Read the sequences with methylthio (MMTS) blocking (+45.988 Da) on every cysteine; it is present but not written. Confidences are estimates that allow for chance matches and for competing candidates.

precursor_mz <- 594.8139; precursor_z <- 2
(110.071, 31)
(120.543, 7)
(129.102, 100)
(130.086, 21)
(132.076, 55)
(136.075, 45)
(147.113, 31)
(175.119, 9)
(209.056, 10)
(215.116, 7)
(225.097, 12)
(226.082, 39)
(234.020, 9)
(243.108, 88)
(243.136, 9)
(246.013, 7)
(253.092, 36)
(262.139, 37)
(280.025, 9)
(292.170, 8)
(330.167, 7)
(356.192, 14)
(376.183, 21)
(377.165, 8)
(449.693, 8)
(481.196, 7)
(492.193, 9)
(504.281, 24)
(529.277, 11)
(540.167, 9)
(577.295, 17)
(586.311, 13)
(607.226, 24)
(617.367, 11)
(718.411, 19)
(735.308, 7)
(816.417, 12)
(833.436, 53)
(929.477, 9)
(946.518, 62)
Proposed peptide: NQIDTIKNDK
How sure: 0.99
Molecular formula: C49H85N15O19; Explained intensity: 62%; Cleavages seen: 8 of 9; Species: Homo sapiens; Residues whose order the peaks leave open: N1-Q2
Peak annotations: y1-H2O (129.102) | y1-NH3 (130.086) | y1 (147.113) | a2 (215.116) | b2-H2O (225.097) | b2-NH3 (226.082) | b2 (243.108) | y2 (262.139) | internal-IDT (330.167) | b3 (356.192) | y3 (376.183) | y4 (504.281) | y9-NH3++ (529.277) | y5 (617.367) | y6 (718.411) | y7-NH3 (816.417) | y7 (833.436) | y8 (946.518)

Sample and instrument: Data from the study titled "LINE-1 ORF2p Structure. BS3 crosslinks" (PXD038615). Sample source (organism): Homo sapiens. Experimental condition: material: purified full-length ORF2p protein; treatment: BS3 cross-linker. Proteolysis: trypsin. Acquired on Orbitrap Exploris 480 with HCD.